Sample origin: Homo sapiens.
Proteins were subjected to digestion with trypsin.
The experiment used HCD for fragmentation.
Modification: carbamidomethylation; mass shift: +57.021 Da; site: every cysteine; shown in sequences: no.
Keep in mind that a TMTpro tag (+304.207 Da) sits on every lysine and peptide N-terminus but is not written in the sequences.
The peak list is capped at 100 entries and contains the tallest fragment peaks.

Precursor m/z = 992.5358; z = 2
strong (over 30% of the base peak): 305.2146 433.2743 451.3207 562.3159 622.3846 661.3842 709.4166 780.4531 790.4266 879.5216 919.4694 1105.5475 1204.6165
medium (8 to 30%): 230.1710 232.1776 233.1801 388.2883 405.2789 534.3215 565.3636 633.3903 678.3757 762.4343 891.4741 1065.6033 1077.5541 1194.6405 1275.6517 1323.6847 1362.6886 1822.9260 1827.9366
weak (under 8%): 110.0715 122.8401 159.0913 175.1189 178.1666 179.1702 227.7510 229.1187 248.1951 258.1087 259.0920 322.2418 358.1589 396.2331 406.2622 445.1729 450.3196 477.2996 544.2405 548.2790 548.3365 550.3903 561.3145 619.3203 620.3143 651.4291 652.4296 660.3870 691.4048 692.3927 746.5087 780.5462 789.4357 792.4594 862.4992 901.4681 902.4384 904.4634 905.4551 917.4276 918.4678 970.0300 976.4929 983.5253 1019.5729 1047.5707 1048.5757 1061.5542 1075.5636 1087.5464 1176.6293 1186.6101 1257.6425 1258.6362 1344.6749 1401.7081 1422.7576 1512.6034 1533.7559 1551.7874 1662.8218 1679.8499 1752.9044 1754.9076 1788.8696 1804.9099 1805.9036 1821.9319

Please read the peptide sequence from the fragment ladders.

The neutral mass of the precursor (m/z 992.5358, 2+) is 1983.057 Da.

In the y series, reading runs from the C-terminus and begins at water plus a proton (19.018):
y1 451.3207: +432.3029 = K(+304.21)
y2 565.3636: +114.0429 = N
y3 622.3846: +57.0210 = G
y4 709.4166: +87.0320 = S
y5 780.4531: +71.0365 = A
y6 879.5216: +99.0685 = V
y7 1065.6033: +186.0817 = W
y8 1194.6405: +129.0372 = E
y9 1323.6847: +129.0442 = E
y10 1422.7576: +99.0729 = V
y11 1551.7874: +129.0298 = E
Gap from the last y ion to MH+: 432.28 = Q with the terminal +304.21

Reading the b ions from the N-terminus, with a proton (1.007) as the start:
b1 433.2743: +432.2670 = Q with the terminal +304.21
b2 562.3159: +129.0416 = E
b3 661.3842: +99.0683 = V
b4 790.4266: +129.0424 = E
b5 919.4694: +129.0428 = E
b6 1105.5475: +186.0781 = W
b7 1204.6165: +99.0690 = V
b8 1275.6517: +71.0352 = A
b9 1362.6886: +87.0369 = S
b11 1533.7559: +171.0673 = tentatively G + N, order unknown
How far from the last b ion to MH+ minus water? 432.30 = K(+304.21)

The matched peptide reads QEVEEWVASGNK and has a calculated mass of 1983.056 Da.

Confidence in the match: 99%
Matched peaks: 159.0913 = imm W | 229.1187 = internal EV | 259.0920 = internal EE | 305.2146 = cleaved tag | 358.1589 = internal EVE | 405.2789 = a1+ | 433.2743 = b1+ | 445.1729 = internal EEW | 451.3207 = y1+ | 534.3215 = a2+ | 544.2405 = internal VEEW | 548.3365 = y2-NH3+ | 562.3159 = b2+ | 565.3636 = y2+ | 622.3846 = y3+ | 633.3903 = a3+ | 661.3842 = b3+ | 691.4048 = y4-H2O+ | 692.3927 = y4-NH3+ | 709.4166 = y4+ | 762.4343 = a4+ | 780.4531 = y5+ | 790.4266 = b4+ | 862.4992 = y6-NH3+ | 879.5216 = y6+ | 891.4741 = a5+ | 902.4384 = b5-NH3+ | 919.4694 = b5+ | 983.5253 = parent-H2O++ | 1048.5757 = y7-NH3+ | 1065.6033 = y7+ | 1077.5541 = a6+ | 1087.5464 = b6-H2O+ | 1105.5475 = b6+ | 1176.6293 = y8-H2O+ | 1186.6101 = b7-H2O+ | 1194.6405 = y8+ | 1204.6165 = b7+ | 1257.6425 = b8-H2O+ | 1258.6362 = b8-NH3+ | 1275.6517 = b8+ | 1323.6847 = y9+ | 1344.6749 = b9-H2O+ | 1362.6886 = b9+ | 1401.7081 = b10-H2O+ | 1422.7576 = y10+ | 1533.7559 = b11+ | 1551.7874 = y11+